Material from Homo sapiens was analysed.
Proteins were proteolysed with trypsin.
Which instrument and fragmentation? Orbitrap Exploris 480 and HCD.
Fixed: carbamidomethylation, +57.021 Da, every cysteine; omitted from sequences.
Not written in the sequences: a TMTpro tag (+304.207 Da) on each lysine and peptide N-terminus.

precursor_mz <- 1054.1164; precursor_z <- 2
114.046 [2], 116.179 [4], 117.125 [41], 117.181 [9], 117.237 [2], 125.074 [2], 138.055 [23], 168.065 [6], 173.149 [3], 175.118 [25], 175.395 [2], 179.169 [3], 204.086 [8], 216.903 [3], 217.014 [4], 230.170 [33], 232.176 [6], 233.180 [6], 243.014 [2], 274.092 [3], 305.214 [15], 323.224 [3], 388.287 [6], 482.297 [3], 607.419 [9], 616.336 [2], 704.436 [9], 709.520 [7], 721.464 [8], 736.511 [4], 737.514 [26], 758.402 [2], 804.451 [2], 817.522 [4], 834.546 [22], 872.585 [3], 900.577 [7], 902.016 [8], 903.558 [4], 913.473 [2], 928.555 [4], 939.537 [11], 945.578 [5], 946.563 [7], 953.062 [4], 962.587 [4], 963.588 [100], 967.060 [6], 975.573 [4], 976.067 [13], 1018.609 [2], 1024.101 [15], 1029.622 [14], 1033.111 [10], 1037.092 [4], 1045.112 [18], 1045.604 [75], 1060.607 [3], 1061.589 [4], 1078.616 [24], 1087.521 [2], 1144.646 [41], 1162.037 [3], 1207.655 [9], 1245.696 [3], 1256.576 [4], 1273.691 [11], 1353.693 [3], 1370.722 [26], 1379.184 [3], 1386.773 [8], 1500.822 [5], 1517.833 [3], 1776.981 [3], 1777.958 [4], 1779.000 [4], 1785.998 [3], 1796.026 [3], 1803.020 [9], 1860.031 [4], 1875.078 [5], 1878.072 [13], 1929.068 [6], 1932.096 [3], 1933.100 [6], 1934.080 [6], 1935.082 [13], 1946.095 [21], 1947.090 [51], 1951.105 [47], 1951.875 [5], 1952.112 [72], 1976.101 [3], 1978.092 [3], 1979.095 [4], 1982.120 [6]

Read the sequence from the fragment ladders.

The precursor appears at m/z 1054.1164 with charge 2+; its neutral mass is 2106.218 Da.

Here is the y series, read from the C-terminus and starting from water plus a proton (19.018):
y1 175.118: +156.100 = R
y2 607.419: +432.301 = K(+304.21)
y3 721.464: +114.045 = N
y4 834.546: +113.082 = L/I
y5 963.588: +129.042 = E
y6 1078.616: +115.028 = D
y7 1207.655: +129.039 = E
y8 1370.722: +163.067 = Y
Beyond the last y ion, up to the whole peptide (MH+): 736.50 = K(+304.21) with the terminal +304.21

The b ladder begins at 1.007 (a proton) and is read from the N-terminus:
b1 737.514: +736.507 = K(+304.21) with the terminal +304.21
b2 900.577: +163.063 = Y
b3 1029.622: +129.045 = E
b4 1144.646: +115.024 = D
b5 1273.691: +129.045 = E
b6 1386.773: +113.082 = L/I
b7 1500.822: +114.049 = N
From the last b ion to the whole peptide (MH+ - H2O): 588.39 = a gap, perhaps K(+304.21) + R

matched_peptide = KYEDEINKR; calculated_mass = 2106.225 Da. The steps do not tell L from I, so the letters chosen there are not shown by the ladders.

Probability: 99%
Assignments: y1 (175.118) | y2 (607.419) | y3 (721.464) | y4 (834.546) | y5 (963.588) | y5(2+) (482.297) | y6 (1078.616) | y7 (1207.655) | y8 (1370.722) | b1 (737.514) | b2 (900.577) | b3 (1029.622) | b4 (1144.646) | b5 (1273.691) | b6 (1386.773) | b7 (1500.822) | b8 (1933.100) | b8(2+) (967.060) | y3-NH3 (704.436) | y4-NH3 (817.522) | y5-H2O (945.578) | y5-NH3 (946.563) | y6-H2O (1060.607) | y6-NH3 (1061.589) | y8-NH3 (1353.693) | a1 (709.520) | a2 (872.585) | a5 (1245.696) | parent-H2O(2+) (1045.112) | parent-NH3(2+) (1045.604) | intact tag (305.214)